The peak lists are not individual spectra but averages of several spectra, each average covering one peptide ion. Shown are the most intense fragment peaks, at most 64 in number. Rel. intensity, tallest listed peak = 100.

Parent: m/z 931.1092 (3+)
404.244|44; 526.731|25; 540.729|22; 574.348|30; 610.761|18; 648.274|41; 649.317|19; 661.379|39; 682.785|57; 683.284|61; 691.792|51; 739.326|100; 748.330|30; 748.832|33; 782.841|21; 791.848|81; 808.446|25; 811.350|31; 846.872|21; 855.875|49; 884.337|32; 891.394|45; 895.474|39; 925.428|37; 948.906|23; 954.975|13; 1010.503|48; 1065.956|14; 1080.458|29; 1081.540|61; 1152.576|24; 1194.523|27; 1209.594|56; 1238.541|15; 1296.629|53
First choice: SSSQGHADNPVSAGSISGAADSFSGLSLGK
Est. probability: 0.99
Not ruled out: none
Modified residues: none; Calculated mass: 2790.3056 Da; Matched intensity: 94%; Bond coverage: 14 of 29
What each peak is:
404.244|44 = y4+; 526.731|25 = none; 540.729|22 = b11++; 574.348|30 = y6+; 610.761|18 = b13-H2O++; 648.274|41 = b14++; 649.317|19 = none; 661.379|39 = y7+; 682.785|57 = b15-H2O++; 683.284|61 = b15-NH3++; 691.792|51 = b15++; 739.326|100 = b16-H2O++; 748.330|30 = b16++; 748.832|33 = b16++ iso1; 782.841|21 = b17-H2O++; 791.848|81 = b17++; 808.446|25 = y8+; 811.350|31 = b18-H2O++; 846.872|21 = b19-H2O++; 855.875|49 = b19++; 884.337|32 = b9+; 891.394|45 = b20++; 895.474|39 = y9+; 925.428|37 = prec-NH3+++; 948.906|23 = b21++; 954.975|13 = none; 1010.503|48 = y10+; 1065.956|14 = b23++; 1080.458|29 = b11+; 1081.540|61 = y11+; 1152.576|24 = y12+; 1194.523|27 = b26++; 1209.594|56 = y13+; 1238.541|15 = none; 1296.629|53 = y14+

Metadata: organism=Zea mays. Frag. method: CID.